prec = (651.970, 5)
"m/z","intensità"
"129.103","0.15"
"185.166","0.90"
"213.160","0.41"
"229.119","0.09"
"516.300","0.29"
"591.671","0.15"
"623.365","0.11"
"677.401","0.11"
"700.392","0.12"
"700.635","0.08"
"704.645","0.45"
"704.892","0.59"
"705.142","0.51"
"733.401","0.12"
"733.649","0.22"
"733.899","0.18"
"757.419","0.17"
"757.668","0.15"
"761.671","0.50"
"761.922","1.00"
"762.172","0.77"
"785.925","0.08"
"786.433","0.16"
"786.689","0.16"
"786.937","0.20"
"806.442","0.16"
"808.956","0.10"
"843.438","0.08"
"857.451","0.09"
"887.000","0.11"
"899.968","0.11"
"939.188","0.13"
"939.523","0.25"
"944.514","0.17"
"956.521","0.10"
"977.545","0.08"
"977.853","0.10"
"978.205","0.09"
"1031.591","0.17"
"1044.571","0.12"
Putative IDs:
- LVIDPDRFLVTVDGVKQDLTPKEFELLR [90%]
Formula: C149H243N37O44
Monoisotopic mass: 3254.7915 Da
Matched intensity: 49%
Cleavages seen: 11 of 27
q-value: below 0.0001
Protein match: Stage 0 sporulation protein A homolog (SAMN02745219_00660, A0A1M6CG43)
Precursor neutral mass: 3254.814 Da
Order taken from the database: L1-V2, I3-D4, P5-F8, L9-V10, T11-V12, G14-V15, K16-D18, L19-T20, P21-K22, F24-R28
Marked peaks: 185.166 -> a2; 213.160 -> b2; 229.119 -> internal-ID; 516.300 -> y8^2; 591.671 -> y15^3; 623.365 -> y10^2; 677.401 -> y5; 733.401 -> b13-H2O^2; 733.899 -> b13-NH3^2; 761.922 -> b14-H2O^2; 806.442 -> y6; 808.956 -> y13^2; 887.000 -> y15^2; 939.188 -> y24^3; 939.523 -> b17-H2O^2; 944.514 -> y16^2; 956.521 -> b8; 1031.591 -> y8; 1044.571 -> y18^2

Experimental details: The specimen is from Desulfofundulus sp. TPOSR. Sample conditions: strain: TPOSR (DSM 110707); genome: GCF_011393055.1; material: cells; treatment: lactate (20 mM) as electron donor; time: mid-exponential phase. Enzyme: trypsin. Fragmentation was carried out by HCD, with Orbitrap Exploris 480 as the instrument.